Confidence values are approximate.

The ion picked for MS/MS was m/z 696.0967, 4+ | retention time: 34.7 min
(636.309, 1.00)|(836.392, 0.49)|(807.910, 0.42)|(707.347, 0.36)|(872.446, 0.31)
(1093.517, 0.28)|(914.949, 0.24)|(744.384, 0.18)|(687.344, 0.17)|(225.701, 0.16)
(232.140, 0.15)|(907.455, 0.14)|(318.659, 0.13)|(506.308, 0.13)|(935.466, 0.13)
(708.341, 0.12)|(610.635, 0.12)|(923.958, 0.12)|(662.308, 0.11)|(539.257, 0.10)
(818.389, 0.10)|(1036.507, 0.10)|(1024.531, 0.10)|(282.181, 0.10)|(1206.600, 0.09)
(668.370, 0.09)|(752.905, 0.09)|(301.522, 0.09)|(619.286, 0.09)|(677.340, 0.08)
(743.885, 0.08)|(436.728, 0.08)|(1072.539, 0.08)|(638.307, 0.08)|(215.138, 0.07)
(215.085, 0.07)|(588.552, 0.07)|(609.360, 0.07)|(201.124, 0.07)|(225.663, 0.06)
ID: ITSAGLKESHPHDIQMTVEAPNYSR 90%
Modifications: none; Formula: C119H189N35O40S; Matched intensity: 55%; Bonds covered: 10 of 24; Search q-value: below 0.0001
Fragment ions:
  201.124 int TV
  215.138 b2
  318.659 y5^2
  539.257 y4
  619.286 y5-NH3
  636.309 y5
  687.344 b13^2
  707.347 y6
  743.885 b14^2
  807.910 b15^2
  836.392 y7
  914.949 b17-H2O^2
  923.958 b17^2
  935.466 y8
  1036.507 y9

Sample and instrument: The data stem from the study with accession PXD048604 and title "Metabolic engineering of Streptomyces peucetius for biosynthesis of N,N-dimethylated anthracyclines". The material is from Streptomyces peucetius subsp. caesius. Digestion of the proteins employed trypsin. Spectra from Q Exactive HF, fragmentation method HCD.